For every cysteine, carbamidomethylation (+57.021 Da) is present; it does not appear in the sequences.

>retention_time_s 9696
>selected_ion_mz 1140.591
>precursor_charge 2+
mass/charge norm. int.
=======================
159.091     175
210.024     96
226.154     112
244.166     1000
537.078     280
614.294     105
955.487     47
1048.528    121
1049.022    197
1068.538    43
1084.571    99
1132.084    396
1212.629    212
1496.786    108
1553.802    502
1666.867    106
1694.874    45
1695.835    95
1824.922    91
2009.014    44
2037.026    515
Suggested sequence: AIWNELGGNIQGGDRIENVPK - 90%
Calculated monoisotopic mass: 2279.1658 Da; Intensity explained: 87%; From protein: D-alanyl-D-alanine carboxypeptidase (dacB, Q88L37); Measured neutral mass: 2279.167 Da
Peaks accounted for: 159.09 [immonium W], 226.15 [y2-H2O], 244.17 [y2], 614.29 [b5], 955.49 [y18(2+)], 1048.53 [y19(2+)], 1049.02 [y19(2+) M+1], 1068.54 [b10], 1084.57 [y10], 1132.08 [parent-NH3(2+)], 1212.63 [y11], 1496.79 [y14], 1553.80 [y15], 1666.87 [y16], 1694.87 [b16], 2009.01 [a19], 2037.03 [b19]

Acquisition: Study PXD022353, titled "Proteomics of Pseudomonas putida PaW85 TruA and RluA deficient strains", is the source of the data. This sample is of Pseudomonas putida KT2440 origin. Sample details: strain: PaW85 (KT2440 isogenic); material: whole cells; genotype: wild type; medium: M9 glucose + casamino acids; time: mid-log phase. The peptides come from proteins digested with trypsin. MS/MS acquired on LTQ Orbitrap XL.